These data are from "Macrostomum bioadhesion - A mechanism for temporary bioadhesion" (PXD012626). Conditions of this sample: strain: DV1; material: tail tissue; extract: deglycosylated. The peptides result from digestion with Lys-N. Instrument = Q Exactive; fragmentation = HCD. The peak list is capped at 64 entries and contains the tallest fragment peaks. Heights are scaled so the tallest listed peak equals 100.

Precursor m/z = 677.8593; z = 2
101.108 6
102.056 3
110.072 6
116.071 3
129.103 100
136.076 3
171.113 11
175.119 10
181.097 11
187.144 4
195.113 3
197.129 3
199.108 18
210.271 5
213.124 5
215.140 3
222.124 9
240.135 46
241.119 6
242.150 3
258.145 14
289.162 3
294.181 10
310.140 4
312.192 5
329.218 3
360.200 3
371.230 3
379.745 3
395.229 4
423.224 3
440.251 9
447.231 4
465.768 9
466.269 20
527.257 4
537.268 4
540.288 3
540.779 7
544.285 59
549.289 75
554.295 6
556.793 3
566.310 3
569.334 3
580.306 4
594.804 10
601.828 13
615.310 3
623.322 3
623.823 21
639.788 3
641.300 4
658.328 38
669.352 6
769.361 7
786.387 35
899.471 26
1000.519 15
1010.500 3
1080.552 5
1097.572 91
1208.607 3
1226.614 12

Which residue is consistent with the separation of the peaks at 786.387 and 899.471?
The observed gap, 113.084, agrees with the residue mass of leucine or isoleucine (L/I), 113.084.

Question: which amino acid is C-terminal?
Arginine, written R.

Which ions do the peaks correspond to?
  175.12 y1
  289.16 y2
  360.20 y3
  447.23 y4
  544.29 y5
  658.33 y6
  786.39 y7
  899.47 y8
  1000.52 y9
  1097.57 y10
  549.29 y10++
  1226.61 y11
  258.15 b2
  569.33 b5
  527.26 y5-NH3
  641.30 y6-NH3
  769.36 y7-NH3
  1080.55 y10-NH3
  540.29 y10-H2O++
  540.78 y10-NH3++
  1208.61 y11-H2O
  240.14 b2-H2O
  241.12 b2-NH3
  101.11 a1
  171.11 int(PT-CO)
  181.10 int(PT-H2O)
  187.14 int(TL-CO)
  197.13 int(TL-H2O)
  199.11 int(PT)
  215.14 int(TL)
  242.15 int(LQ)
  294.18 int(PTL-H2O)
  312.19 int(PTL)
  440.25 int(PTLQ)
  554.30 int(PTLQN)
  102.06 immonium E

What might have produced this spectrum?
{"KEPTLQNPSANR": 0.99}

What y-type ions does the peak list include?
y1, y2, y3, y4, y5, y6, y7, y8, y9, y10 and y11.

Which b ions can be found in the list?
b2 and b5.